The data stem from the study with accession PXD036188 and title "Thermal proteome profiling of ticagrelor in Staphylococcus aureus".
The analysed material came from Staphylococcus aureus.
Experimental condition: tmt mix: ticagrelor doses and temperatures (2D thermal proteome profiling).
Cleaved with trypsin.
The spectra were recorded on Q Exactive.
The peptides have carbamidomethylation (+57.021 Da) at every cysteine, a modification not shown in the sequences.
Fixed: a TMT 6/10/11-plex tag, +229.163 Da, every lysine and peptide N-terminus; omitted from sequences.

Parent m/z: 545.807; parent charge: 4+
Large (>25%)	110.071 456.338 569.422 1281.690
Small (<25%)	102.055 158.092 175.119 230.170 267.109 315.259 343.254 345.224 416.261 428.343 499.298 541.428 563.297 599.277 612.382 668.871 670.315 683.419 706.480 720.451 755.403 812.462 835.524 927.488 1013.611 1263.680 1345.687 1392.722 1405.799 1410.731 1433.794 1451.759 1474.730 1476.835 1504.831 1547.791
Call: LIIHEPTRDEAIM[+15.9949]AGIR
Confidence: confident
Modified residues: oxidation on M13; Molecular formula: C92[13C]4H163N26[15N]O28S; Calculated monoisotopic mass: 2179.1986 Da; Bond coverage: 11 of 16; Measured neutral mass: 2179.199 Da; Order taken from the database: P6-E10, G15-I16
Explained peaks: 102.055 imm E, 110.071 imm H, 158.092 y1-NH3, 175.119 y1, 230.170 cleaved tag, 267.109 int HE, 315.259 a1, 343.254 b1, 345.224 y3, 416.261 y4, 428.343 a2, 456.338 b2, 499.298 y5-CH4SO, 541.428 a3, 563.297 y5, 569.422 b3, 599.277 int PTRDE, 612.382 y6-CH4SO, 670.315 int PTRDEA, 683.419 y7-CH4SO, 706.480 b4, 812.462 y8-CH4SO, 835.524 b5, 927.488 y9-CH4SO, 1281.690 y12-CH4SO, 1345.687 y12, 1405.799 a10, 1410.731 y13-CH4SO, 1433.794 b10, 1474.730 y13, 1476.835 a11, 1504.831 b11, 1547.791 y14-CH4SO